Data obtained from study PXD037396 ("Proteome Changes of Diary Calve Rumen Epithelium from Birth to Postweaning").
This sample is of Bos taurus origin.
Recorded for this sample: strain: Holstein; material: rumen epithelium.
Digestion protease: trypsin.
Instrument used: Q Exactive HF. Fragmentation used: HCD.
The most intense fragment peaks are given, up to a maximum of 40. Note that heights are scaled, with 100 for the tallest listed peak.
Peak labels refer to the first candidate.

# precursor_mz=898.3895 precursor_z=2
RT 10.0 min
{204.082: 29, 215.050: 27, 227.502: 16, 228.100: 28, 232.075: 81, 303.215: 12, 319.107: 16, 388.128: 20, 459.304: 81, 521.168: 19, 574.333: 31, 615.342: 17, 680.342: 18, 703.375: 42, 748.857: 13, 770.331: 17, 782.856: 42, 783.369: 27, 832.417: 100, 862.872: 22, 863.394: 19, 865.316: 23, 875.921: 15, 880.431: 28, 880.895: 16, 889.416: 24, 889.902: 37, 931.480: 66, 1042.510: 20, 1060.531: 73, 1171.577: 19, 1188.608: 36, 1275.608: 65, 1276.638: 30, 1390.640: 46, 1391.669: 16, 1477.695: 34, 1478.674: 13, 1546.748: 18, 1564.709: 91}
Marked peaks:
| m/z | ion |
|---|---|
| 204.082 | a(2) |
| 232.075 | b(2) |
| 303.215 | y(2) |
| 319.107 | b(3) |
| 388.128 | b(4)-18 |
| 459.304 | y(4) |
| 521.168 | b(5) |
| 574.333 | y(5) |
| 703.375 | y(6) |
| 782.856 | y(14)^2 |
| 832.417 | y(7) |
| 862.872 | y(15)^2 |
| 865.316 | b(8) |
| 931.480 | y(8) |
| 1042.510 | y(9)-18 |
| 1060.531 | y(9) |
| 1171.577 | y(10)-17 |
| 1188.608 | y(10) |
| 1275.608 | y(11) |
| 1390.640 | y(12) |
| 1477.695 | y(13) |
| 1564.709 | y(14) |
Candidates, best first:
#1 AC(+57.02)SSDSQEVEEDGVRK (very strong, 99%)
Formula: C69H114N22O32S | Calculated monoisotopic mass: 1794.7690 Da | Mass error: -2.5 ppm | Intensity explained: 72% | From protein: Receptor protein-tyrosine kinase (EGFR, A0A3Q1MHB0) | Protein positions: 310-325 | Species: Bos taurus